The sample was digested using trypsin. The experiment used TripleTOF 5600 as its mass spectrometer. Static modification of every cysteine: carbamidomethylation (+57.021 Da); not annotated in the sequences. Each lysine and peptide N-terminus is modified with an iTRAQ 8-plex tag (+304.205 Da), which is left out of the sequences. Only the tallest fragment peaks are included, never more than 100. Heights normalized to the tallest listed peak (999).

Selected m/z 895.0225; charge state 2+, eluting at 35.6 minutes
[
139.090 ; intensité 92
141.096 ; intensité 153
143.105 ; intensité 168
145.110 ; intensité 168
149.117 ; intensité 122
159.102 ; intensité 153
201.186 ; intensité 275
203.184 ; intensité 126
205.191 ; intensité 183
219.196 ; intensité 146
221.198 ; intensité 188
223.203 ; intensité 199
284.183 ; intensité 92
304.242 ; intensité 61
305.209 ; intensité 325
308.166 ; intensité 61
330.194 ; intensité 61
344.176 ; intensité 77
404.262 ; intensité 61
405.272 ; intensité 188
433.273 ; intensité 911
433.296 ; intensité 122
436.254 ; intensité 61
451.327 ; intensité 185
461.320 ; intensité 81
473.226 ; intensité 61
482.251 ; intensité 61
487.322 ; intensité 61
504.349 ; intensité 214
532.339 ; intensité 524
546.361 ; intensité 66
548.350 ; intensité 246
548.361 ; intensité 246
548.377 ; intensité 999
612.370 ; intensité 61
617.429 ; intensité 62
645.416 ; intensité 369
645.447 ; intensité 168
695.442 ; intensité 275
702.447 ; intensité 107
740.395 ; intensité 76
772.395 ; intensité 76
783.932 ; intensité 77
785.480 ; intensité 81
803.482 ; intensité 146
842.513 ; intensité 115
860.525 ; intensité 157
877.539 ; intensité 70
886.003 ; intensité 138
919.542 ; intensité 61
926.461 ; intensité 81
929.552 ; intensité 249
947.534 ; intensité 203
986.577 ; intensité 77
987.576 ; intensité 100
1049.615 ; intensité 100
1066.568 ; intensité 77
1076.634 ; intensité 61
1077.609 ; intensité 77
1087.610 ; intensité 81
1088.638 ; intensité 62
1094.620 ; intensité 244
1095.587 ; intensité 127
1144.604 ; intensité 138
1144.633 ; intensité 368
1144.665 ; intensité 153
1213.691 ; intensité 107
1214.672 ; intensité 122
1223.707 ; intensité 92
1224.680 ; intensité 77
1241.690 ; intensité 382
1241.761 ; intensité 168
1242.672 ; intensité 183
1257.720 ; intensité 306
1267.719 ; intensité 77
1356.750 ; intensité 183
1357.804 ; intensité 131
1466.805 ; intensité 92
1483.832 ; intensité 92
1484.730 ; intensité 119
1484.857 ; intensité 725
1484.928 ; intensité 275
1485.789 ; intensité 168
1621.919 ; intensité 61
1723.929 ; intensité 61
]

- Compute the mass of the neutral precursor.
  The m/z less the proton mass (1.00728), all multiplied by 2, is 1788.030 Da.

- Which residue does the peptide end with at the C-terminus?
  It is lysine (K).

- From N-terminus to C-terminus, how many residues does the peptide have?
  11 residues.

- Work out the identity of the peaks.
  * 548.377 = y2 +PK
* 695.442 = y3 +F
* 842.513 = y4 +F
* 929.552 = y5 +S
* 986.577 = y6 +G
* 1087.610 = y7 +T
* 1144.633 = y8 +G
* 1257.720 = y9 +I
* 433.273 = b1 +Q
* 532.339 = b2 +V
* 645.416 = b3 +I
* 702.447 = b4 +G
* 803.482 = b5 +T
* 860.525 = b6 +G
* 947.534 = b7 +S
* 1094.620 = b8 +F
* 1241.690 = b9 +F
* 785.480 = b5-H2O
* 1077.609 = b8-NH3
* 1224.680 = b9-NH3
* 405.272 = a1
* 504.349 = a2
* 617.429 = a3
* 1213.691 = a9

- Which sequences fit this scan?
  QVIGTGSFFPK [0.99]

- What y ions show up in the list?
  y2, y3, y4, y5, y6, y7, y8 and y9.